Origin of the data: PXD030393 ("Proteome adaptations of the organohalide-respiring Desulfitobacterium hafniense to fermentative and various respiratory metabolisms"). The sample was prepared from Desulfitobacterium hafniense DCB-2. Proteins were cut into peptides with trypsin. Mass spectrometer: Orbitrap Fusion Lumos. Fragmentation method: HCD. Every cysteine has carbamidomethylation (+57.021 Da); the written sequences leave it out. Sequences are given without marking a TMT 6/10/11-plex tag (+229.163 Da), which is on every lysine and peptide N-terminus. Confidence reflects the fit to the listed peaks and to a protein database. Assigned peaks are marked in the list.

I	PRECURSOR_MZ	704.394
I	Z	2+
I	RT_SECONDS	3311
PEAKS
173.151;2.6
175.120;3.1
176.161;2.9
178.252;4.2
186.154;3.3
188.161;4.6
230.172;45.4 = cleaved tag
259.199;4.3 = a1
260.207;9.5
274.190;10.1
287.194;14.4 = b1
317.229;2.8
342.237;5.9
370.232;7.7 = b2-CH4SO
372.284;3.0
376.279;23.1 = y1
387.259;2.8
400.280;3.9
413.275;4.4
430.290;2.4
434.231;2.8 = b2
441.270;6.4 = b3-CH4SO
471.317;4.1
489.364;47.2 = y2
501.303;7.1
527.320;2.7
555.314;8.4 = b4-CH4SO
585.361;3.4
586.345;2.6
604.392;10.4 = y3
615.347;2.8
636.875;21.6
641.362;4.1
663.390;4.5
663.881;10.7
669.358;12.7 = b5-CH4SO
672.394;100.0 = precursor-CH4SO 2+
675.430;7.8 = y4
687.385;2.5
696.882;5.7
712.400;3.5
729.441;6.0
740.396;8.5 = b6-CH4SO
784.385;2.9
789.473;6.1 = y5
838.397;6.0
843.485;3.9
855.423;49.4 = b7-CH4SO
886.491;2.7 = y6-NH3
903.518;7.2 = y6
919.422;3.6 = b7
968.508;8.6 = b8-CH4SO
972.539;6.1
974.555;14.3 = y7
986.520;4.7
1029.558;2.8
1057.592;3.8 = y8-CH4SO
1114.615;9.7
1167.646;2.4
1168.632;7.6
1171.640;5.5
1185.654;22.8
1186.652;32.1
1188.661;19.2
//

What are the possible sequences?
* GM[+15.9949]ANNADLK [0.99]

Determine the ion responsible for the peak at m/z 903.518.
mz=903.518; ion=y6; description=the last 6 residues (NNADLK), charge 1+

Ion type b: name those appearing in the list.
b1, b2 and b7.

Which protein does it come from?
Oligopeptidase F (Dhaf_3050, B8G012), residues 176 to 184.